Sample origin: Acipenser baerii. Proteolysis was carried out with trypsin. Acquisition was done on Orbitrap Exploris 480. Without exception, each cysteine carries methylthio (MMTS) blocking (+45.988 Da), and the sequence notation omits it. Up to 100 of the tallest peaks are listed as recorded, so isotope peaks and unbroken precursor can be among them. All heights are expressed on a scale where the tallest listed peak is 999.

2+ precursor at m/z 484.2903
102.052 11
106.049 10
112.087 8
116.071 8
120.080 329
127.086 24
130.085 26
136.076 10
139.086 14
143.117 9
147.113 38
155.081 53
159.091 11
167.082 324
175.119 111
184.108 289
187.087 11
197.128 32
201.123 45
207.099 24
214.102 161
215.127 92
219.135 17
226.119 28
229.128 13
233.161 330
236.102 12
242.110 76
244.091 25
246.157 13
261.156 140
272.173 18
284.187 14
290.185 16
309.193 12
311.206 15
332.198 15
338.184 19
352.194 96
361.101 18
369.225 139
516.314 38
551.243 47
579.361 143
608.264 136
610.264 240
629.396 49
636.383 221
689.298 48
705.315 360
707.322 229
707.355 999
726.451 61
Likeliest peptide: FLAGPLPPR - almost certain
Modifications: none | Calculated monoisotopic mass: 966.5651 Da | Mass error: +1.0 ppm | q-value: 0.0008
Peak labels:
immonium R-NH3: 112.087
immonium F: 120.080
y1: 175.119
internal AGP: 226.119
b2: 261.156
y2: 272.173
y5++: 290.185
b3: 332.198
y3-NH3: 352.194
y3: 369.225
y5: 579.361
y6: 636.383